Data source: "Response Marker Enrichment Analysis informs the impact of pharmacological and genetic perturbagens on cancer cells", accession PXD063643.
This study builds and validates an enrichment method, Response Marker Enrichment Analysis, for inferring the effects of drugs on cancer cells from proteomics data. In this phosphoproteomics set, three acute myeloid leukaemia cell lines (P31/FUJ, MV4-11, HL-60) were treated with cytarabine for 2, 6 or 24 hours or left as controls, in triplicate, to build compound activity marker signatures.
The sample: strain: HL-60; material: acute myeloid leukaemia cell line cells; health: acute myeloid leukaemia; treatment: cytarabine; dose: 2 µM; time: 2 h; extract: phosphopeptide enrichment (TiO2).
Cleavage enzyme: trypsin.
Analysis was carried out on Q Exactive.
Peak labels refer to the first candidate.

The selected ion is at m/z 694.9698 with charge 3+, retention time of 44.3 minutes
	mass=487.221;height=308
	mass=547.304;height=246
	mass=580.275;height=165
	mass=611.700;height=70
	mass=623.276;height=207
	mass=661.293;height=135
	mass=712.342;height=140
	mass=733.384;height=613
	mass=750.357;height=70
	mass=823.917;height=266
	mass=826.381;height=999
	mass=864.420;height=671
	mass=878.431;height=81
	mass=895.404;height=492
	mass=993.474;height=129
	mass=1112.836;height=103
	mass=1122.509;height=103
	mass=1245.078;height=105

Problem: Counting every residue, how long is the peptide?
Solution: 18 amino acid residues.

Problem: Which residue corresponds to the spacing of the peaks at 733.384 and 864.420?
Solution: They sit 131.036 apart, and that matches methionine (M) (residue mass 131.040).

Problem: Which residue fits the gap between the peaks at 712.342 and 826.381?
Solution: The spacing of 114.039 matches asparagine (N), whose residue mass is 114.043.

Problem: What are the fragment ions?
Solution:
547.304  y5
733.384  y6
864.420  y7
993.474  y8
487.221  b4
712.342  b7
826.381  b8
580.275  y10-H3PO4 2+
878.431  y16-H3PO4 2+
623.276  b6-H2O
895.404  b9-H3PO4

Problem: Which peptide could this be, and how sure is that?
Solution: DNTRPGANS[Phospho]PEMWSEAIK
Match confidence: very high, 99%
Next best: none close

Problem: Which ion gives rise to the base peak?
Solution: m/z 826.381 = b8; the first 8 residues (DNTRPGAN), charge 1+.